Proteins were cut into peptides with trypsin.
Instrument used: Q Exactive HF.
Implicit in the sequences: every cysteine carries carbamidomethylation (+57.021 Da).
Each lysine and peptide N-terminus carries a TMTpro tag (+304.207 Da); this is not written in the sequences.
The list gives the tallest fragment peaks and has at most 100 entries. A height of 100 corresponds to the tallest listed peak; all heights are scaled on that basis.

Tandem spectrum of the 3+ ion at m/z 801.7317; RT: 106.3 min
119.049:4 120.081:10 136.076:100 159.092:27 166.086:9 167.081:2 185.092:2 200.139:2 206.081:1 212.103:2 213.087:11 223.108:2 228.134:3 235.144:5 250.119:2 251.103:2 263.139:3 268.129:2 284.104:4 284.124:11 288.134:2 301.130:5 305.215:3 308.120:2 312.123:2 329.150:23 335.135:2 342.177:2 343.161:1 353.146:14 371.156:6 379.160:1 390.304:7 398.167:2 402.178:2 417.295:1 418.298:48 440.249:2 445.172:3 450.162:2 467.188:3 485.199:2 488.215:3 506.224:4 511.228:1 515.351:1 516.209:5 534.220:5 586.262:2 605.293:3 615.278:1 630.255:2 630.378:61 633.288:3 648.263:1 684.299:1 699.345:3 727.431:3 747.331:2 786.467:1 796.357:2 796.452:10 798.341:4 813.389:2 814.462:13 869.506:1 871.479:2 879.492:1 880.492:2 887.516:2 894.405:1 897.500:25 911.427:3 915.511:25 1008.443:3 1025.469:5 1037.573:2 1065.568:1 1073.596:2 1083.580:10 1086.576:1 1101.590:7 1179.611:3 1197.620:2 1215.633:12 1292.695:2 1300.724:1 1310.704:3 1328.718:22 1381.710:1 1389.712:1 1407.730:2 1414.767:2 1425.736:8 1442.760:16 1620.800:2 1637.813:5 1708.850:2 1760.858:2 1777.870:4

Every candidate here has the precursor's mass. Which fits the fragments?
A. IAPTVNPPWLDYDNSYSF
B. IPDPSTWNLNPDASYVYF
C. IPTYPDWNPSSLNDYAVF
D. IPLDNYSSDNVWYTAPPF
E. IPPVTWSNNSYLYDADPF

Select B (IPDPSTWNLNPDASYVYF).

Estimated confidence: very strong, 99%
Matched peaks: {"120.081": "Imm-F", "136.076": "Imm-Y", "159.092": "Imm-W", "166.086": "y1", "167.081": "internal PS-H2O", "185.092": "internal PS", "200.139": "internal NL-CO", "212.103": "internal NP", "213.087": "internal PD", "223.108": "internal SY-CO", "228.134": "internal NL", "235.144": "internal YV-CO", "251.103": "internal SY", "263.139": "internal YV", "284.124": "internal PDA", "288.134": "internal TW", "301.130": "internal WN", "305.215": "tag ion", "329.150": "y2", "342.177": "internal NLN", "371.156": "internal PDAS", "390.304": "a1", "398.167": "internal NPDA", "402.178": "internal TWN", "418.298": "b1", "515.351": "b2", "534.220": "internal PDASY", "586.262": "internal PSTWN", "630.378": "b3", "633.288": "internal PDASYV", "684.299": "internal PDPSTW", "699.345": "internal PSTWNL", "727.431": "b4", "786.467": "a5", "796.452": "b5-H2O", "814.462": "b5", "887.516": "a6", "897.500": "b6-H2O", "915.511": "b6", "1073.596": "a7", "1083.580": "b7-H2O", "1101.590": "b7", "1197.620": "b8-H2O", "1215.633": "b8", "1300.724": "a9", "1310.704": "b9-H2O", "1328.718": "b9", "1414.767": "a10", "1425.736": "b10-NH3", "1442.760": "b10", "1637.813": "b12-NH3", "1708.850": "b13-NH3"}